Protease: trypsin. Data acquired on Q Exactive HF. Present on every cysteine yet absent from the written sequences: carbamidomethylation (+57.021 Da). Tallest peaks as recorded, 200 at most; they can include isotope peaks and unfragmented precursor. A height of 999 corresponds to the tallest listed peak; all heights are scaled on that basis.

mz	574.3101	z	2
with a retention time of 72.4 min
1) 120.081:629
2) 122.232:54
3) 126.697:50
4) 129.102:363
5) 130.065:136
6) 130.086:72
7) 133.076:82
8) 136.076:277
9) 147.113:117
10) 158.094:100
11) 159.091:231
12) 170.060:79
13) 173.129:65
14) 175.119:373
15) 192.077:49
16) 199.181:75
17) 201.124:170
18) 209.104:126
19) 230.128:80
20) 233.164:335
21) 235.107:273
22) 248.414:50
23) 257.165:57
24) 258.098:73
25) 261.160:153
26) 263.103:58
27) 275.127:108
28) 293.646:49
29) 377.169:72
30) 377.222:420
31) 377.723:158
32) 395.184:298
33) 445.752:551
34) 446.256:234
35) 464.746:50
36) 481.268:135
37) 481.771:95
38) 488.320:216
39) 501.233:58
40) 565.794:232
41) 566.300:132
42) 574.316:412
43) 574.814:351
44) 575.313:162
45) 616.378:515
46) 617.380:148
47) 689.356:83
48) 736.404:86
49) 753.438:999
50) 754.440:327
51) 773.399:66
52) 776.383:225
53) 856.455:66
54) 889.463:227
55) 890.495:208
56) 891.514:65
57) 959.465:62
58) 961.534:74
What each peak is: y1-17 = 158.09 | imm(W) = 159.09 | int. TV-28 = 173.13 | y1 = 175.12 | int. TV = 201.12 | int. AH = 209.10 | a2 = 230.13 | y2-17 = 257.17 | int. HH = 275.13 | b3-18 = 377.17 | y6^2 = 377.22 | y6^2+i = 377.72 | b3 = 395.18 | y7^2 = 445.75 | y7^2+i = 446.26 | y8^2 = 481.27 | y8^2+i = 481.77 | y4 = 488.32 | precursor-17^2 = 565.79 | precursor-17^2+i = 566.30 | y5 = 616.38 | y5+i = 617.38 | y6-17 = 736.40 | y6 = 753.44 | y6+i = 754.44 | y7 = 890.50 | y8 = 961.53
Best hit: WAHHQLTVR - very high
PTMs: none
Molecular formula: C52H78N18O12
Calculated mass: 1146.6047 Da
Error: +0.9 ppm
Share of listed intensity explained: 56%
Neutral mass: 1146.606 Da
Specificity: one end was not made by the enzyme